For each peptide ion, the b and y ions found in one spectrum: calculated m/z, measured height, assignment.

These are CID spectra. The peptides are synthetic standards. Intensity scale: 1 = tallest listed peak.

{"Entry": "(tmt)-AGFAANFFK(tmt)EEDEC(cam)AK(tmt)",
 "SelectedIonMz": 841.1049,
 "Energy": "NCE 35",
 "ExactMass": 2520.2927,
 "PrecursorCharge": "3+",
 "mz_array": [301.207, 358.229, 376.276, 447.313, 490.731, 505.297, 576.334, 607.344, 647.371, 706.908, 733.882, 736.386, 761.414, 771.429, 807.416, 851.413, 880.950, 893.464, 908.483, 937.972, 957.986, 973.490, 980.456, 1009.009, 1038.001, 1055.551, 1073.519, 1082.543, 1109.498, 1111.054, 1412.809, 1466.756, 1613.825, 1785.921],
 "intensity_array": [0.040, 0.040, 0.130, 0.040, 0.030, 0.090, 0.100, 0.110, 0.080, 0.200, 0.120, 0.470, 0.090, 0.250, 0.180, 0.110, 0.060, 1.000, 0.090, 0.070, 0.060, 0.120, 0.110, 0.060, 0.060, 0.050, 0.130, 0.110, 0.090, 0.150, 0.010, 0.020, 0.010, 0.020],
 "assignment": ["b1", "b2", "y1", "y2", "y6(2+)", "b3", "b4", "y3", "b5", "b9(2+)", "y8(2+)", "y4", "b6", "b10(2+)", "y9(2+)", "y5", "y10(2+)", "b12(2+)", "b7", "y11(2+)", "b13(2+)", "y12(2+)", "y6", "y13(2+)", "b14(2+)", "b8", "b15(2+)", "y14(2+)", "y7", "y15(2+)", "b9", "y8", "y9", "b12"]}

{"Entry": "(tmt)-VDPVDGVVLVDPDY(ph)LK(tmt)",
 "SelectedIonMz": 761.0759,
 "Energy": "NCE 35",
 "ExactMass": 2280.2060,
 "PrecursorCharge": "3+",
 "mz_array": [329.239, 376.276, 424.212, 444.266, 472.738, 489.360, 530.252, 541.318, 579.786, 636.328, 640.387, 685.862, 732.389, 735.396, 812.435, 821.421, 847.416, 870.955, 911.504, 919.481, 944.469, 1010.572, 1059.496, 1123.656, 1158.565, 1222.724, 1271.649, 1337.751],
 "intensity_array": [0.020, 0.200, 0.010, 0.030, 0.790, 0.150, 0.250, 0.010, 0.070, 0.260, 0.050, 0.110, 0.170, 0.060, 0.100, 0.030, 0.070, 0.010, 0.280, 0.010, 0.610, 0.310, 1.000, 0.110, 0.100, 0.190, 0.030, 0.230],
 "assignment": ["b1", "y1", "y4(2+)", "b2", "y5(2+)", "y2", "y6(2+)", "b3", "y7(2+)", "y8(2+)", "b4", "y9(2+)", "y3", "y10(2+)", "b6", "y12(2+)", "y4", "y13(2+)", "b7", "y14(2+)", "y5", "b8", "y6", "b9", "y7", "b10", "y8", "b11"]}

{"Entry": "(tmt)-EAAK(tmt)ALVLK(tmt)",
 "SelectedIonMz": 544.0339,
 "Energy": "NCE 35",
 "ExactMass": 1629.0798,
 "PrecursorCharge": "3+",
 "mz_array": [188.642, 359.213, 376.276, 429.776, 430.250, 465.295, 489.360, 501.287, 521.837, 565.407, 571.371, 588.428, 600.926, 627.913, 636.444, 701.512, 772.549, 858.545, 929.582, 1042.666, 1141.734, 1254.819],
 "intensity_array": [0.030, 0.250, 0.510, 0.450, 0.270, 0.960, 0.780, 0.130, 1.000, 0.190, 0.790, 0.590, 0.200, 0.380, 0.490, 0.740, 0.250, 0.020, 0.030, 0.060, 0.060, 0.020],
 "assignment": ["y1(2+)", "b1", "y1", "b4(2+)", "b2", "b5(2+)", "y2", "b3", "b6(2+)", "y6(2+)", "b7(2+)", "y3", "y7(2+)", "b8(2+)", "y8(2+)", "y4", "y5", "b4", "b5", "b6", "b7", "b8"]}

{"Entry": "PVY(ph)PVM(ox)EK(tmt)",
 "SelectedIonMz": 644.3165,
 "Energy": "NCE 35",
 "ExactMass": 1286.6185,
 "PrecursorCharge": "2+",
 "mz_array": [197.128, 376.276, 424.741, 440.158, 505.318, 537.211, 546.256, 595.790, 636.279, 652.354, 751.422, 783.315, 848.475, 912.357, 1091.505],
 "intensity_array": [0.030, 0.180, 0.080, 0.560, 0.140, 0.030, 0.170, 0.690, 1.000, 0.050, 0.020, 0.090, 0.640, 0.040, 0.060],
 "assignment": ["b2", "y1", "y5(2+)", "b3", "y2", "b4", "y6(2+)", "y7(2+)", "b5", "y3", "y4", "b6", "y5", "b7", "y6"]}

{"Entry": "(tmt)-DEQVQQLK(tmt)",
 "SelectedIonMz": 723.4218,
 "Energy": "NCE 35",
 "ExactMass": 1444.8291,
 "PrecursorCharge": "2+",
 "mz_array": [345.197, 376.276, 474.240, 489.360, 602.298, 617.418, 701.367, 745.477, 829.425, 844.545, 957.484, 972.604, 1070.568, 1101.646],
 "intensity_array": [0.690, 0.950, 0.700, 0.620, 1.000, 0.600, 0.940, 0.810, 0.740, 0.640, 0.870, 0.650, 0.820, 0.660],
 "assignment": ["b1", "y1", "b2", "y2", "b3", "y3", "b4", "y4", "b5", "y5", "b6", "y6", "b7", "y7"]}

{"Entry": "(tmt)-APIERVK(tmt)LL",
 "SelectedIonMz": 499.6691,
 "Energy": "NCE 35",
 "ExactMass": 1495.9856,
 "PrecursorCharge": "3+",
 "mz_array": [245.186, 301.207, 398.748, 429.310, 448.282, 511.344, 550.374, 598.900, 602.444, 626.911, 640.387, 683.453, 701.512, 895.556],
 "intensity_array": [0.040, 0.350, 0.430, 1.000, 0.020, 0.330, 0.020, 0.590, 0.240, 0.020, 0.420, 0.040, 0.240, 0.010],
 "assignment": ["y2", "b1", "b5(2+)", "y5(2+)", "b6(2+)", "b3", "y7(2+)", "y8(2+)", "y3", "b7(2+)", "b4", "b8(2+)", "y4", "b6"]}

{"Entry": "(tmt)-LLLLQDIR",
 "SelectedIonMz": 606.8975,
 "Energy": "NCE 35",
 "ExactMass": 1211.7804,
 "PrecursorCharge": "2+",
 "mz_array": [175.119, 288.203, 343.254, 403.230, 456.338, 531.289, 569.422, 644.373, 682.506, 757.457, 810.565, 870.541, 925.592, 1038.676],
 "intensity_array": [0.040, 0.660, 0.140, 0.020, 0.130, 0.030, 0.190, 0.080, 0.130, 0.110, 0.080, 0.190, 1.000, 0.080],
 "assignment": ["y1", "y2", "b1", "y3", "b2", "y4", "b3", "y5", "b4", "y6", "b5", "y7", "b6", "b7"]}

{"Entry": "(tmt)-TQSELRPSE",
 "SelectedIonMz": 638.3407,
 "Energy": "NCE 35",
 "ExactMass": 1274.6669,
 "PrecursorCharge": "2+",
 "mz_array": [235.092, 244.627, 331.218, 332.145, 459.276, 472.772, 473.235, 488.246, 521.298, 546.308, 564.814, 601.330, 675.351, 730.373, 788.435, 817.405, 944.536, 945.464],
 "intensity_array": [0.040, 0.010, 0.080, 0.190, 0.280, 0.590, 0.280, 0.050, 0.020, 0.150, 0.130, 1.000, 0.970, 0.040, 0.190, 0.110, 0.060, 0.130],
 "assignment": ["y2", "y4(2+)", "b1", "y3", "b2", "b6(2+)", "y8(2+)", "y4", "b7(2+)", "b3", "b8(2+)", "y5", "b4", "y6", "b5", "y7", "b6", "y8"]}

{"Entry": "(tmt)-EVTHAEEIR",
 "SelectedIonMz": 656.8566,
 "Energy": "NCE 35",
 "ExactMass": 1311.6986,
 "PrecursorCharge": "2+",
 "mz_array": [288.203, 348.698, 359.213, 377.696, 384.216, 417.246, 448.737, 458.281, 477.754, 513.259, 546.288, 559.329, 569.801, 617.325, 696.388, 754.384, 767.425, 855.432, 896.468, 954.500, 1025.510, 1138.594],
 "intensity_array": [0.620, 0.060, 0.250, 0.020, 0.060, 0.170, 0.140, 0.150, 0.020, 0.490, 0.050, 0.160, 0.110, 0.120, 0.130, 0.170, 0.150, 0.240, 0.340, 0.330, 1.000, 0.230],
 "assignment": ["y2", "b4(2+)", "b1", "y6(2+)", "b5(2+)", "y3", "b6(2+)", "b2", "y8(2+)", "b7(2+)", "y4", "b3", "b8(2+)", "y5", "b4", "y6", "b5", "y7", "b6", "y8", "b7", "b8"]}

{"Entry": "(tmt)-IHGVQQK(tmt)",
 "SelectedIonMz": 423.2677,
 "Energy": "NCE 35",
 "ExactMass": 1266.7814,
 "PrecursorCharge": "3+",
 "mz_array": [240.660, 252.671, 269.171, 316.700, 318.705, 343.254, 366.234, 376.276, 382.734, 394.745, 446.764, 463.274, 480.313, 504.334, 537.335, 632.393, 636.403, 731.461, 764.462],
 "intensity_array": [0.240, 0.030, 0.410, 0.290, 0.420, 0.090, 0.050, 0.700, 1.000, 0.120, 0.210, 0.020, 0.400, 0.750, 0.300, 0.330, 0.690, 0.010, 0.060],
 "assignment": ["b2(2+)", "y2(2+)", "b3(2+)", "y3(2+)", "b4(2+)", "b1", "y4(2+)", "y1", "b5(2+)", "y5(2+)", "b6(2+)", "y6(2+)", "b2", "y2", "b3", "y3", "b4", "y4", "b5"]}

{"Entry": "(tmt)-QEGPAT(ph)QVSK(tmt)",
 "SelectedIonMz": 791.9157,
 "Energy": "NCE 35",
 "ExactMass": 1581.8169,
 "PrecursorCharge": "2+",
 "mz_array": [358.229, 376.276, 463.308, 471.747, 487.271, 544.293, 548.784, 562.376, 613.305, 641.346, 690.435, 712.383, 871.449, 893.397, 942.486, 1021.455, 1039.539, 1096.560, 1120.524, 1207.556, 1225.603],
 "intensity_array": [0.280, 0.460, 0.370, 0.040, 0.860, 0.340, 0.050, 0.200, 0.010, 0.060, 1.000, 0.350, 0.070, 0.020, 0.060, 0.040, 0.110, 0.480, 0.190, 0.200, 0.020],
 "assignment": ["b1", "y1", "y2", "y6(2+)", "b2", "b3", "y8(2+)", "y3", "y9(2+)", "b4", "y4", "b5", "y5", "b6", "y6", "b7", "y7", "y8", "b8", "b9", "y9"]}

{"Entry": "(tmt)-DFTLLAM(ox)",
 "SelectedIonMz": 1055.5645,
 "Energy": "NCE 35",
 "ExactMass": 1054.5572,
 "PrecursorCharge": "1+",
 "mz_array": [345.197, 492.266, 593.313, 706.397, 819.481, 890.518],
 "intensity_array": [0.070, 0.090, 0.290, 0.740, 1.000, 0.960],
 "assignment": ["b1", "b2", "b3", "b4", "b5", "b6"]}

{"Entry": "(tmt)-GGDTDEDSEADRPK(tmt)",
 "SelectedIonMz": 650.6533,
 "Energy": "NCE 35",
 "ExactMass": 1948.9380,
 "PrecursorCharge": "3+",
 "mz_array": [237.168, 315.218, 376.276, 408.250, 459.240, 472.772, 473.328, 516.288, 560.288, 573.801, 629.430, 638.323, 675.315, 695.836, 739.316, 744.457, 746.360, 787.842, 804.357, 815.494, 832.384, 919.384, 1006.416, 1031.568, 1135.459, 1321.523],
 "intensity_array": [0.010, 0.360, 0.070, 0.190, 0.220, 0.050, 0.230, 1.000, 0.050, 0.140, 0.520, 0.360, 0.220, 0.010, 0.110, 0.020, 0.360, 0.010, 0.080, 0.020, 0.030, 0.350, 0.020, 0.010, 0.050, 0.120],
 "assignment": ["y2(2+)", "y3(2+)", "y1", "y5(2+)", "b3", "y6(2+)", "y2", "y7(2+)", "b4", "y8(2+)", "y3", "y9(2+)", "b5", "y10(2+)", "b12(2+)", "y4", "y11(2+)", "b13(2+)", "b6", "y5", "y13(2+)", "b7", "b8", "y7", "b9", "b11"]}

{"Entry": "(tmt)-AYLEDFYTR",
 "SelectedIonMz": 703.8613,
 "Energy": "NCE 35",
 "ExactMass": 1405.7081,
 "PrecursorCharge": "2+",
 "mz_array": [301.207, 439.230, 464.271, 577.355, 586.298, 706.397, 821.424, 830.368, 943.452, 968.493, 1106.515, 1131.556, 1232.604],
 "intensity_array": [0.070, 0.020, 0.110, 0.100, 1.000, 0.020, 0.900, 0.060, 0.070, 0.140, 0.110, 0.080, 0.050],
 "assignment": ["b1", "y3", "b2", "b3", "y4", "b4", "b5", "y6", "y7", "b6", "y8", "b7", "b8"]}